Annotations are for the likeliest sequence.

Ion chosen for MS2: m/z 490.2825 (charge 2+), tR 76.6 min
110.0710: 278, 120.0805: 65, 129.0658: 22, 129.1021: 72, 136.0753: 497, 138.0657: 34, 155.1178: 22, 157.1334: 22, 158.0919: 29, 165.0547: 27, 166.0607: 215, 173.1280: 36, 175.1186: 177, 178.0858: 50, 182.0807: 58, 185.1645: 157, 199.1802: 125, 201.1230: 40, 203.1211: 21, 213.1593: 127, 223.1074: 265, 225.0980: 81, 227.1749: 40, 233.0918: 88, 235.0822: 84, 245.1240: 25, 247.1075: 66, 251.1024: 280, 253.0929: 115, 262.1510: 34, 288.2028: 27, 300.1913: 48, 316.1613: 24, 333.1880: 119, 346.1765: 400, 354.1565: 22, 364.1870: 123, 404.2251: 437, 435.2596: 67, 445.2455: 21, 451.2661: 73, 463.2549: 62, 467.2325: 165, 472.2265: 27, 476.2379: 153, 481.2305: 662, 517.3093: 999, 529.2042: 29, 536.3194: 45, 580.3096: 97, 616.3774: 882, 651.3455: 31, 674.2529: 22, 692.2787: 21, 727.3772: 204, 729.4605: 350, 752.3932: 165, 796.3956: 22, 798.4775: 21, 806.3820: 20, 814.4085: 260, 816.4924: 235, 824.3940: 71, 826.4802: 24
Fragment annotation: imm Y = 136.0753 | y1-NH3 = 158.0919 | int(SI-CO) = 173.1280 | y1 = 175.1186 | int(IV-CO) = 185.1645 | int(SI) = 201.1230 | int(IV) = 213.1593 | a2 = 223.1074 | b2-H2O = 233.0918 | y2-NH3 = 245.1240 | b2 = 251.1024 | y2 = 262.1510 | int(SIV) = 300.1913 | y3-NH3 = 316.1613 | y3 = 333.1880 | b3-H2O = 346.1765 | b3 = 364.1870 | y4 = 404.2251 | a4 = 435.2596 | b4-H2O = 445.2455 | b4 = 463.2549 | y5 = 517.3093 | y6 = 616.3774 | y7 = 729.4605 | y8-H2O = 798.4775 | y8 = 816.4924
Plausible peptides:
  YSIVIAASR: 99%
Modified residues: none
Chemical formula: C44H74N12O13
Calculated mass: 978.5498 Da
Measured neutral mass: 978.550 Da
Stretches of unproven order: none

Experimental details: Experimental condition: material: cell lysate; treatment: vehicle (DMSO); time: 4 h. Digestion: trypsin. These spectra were measured on Orbitrap Fusion.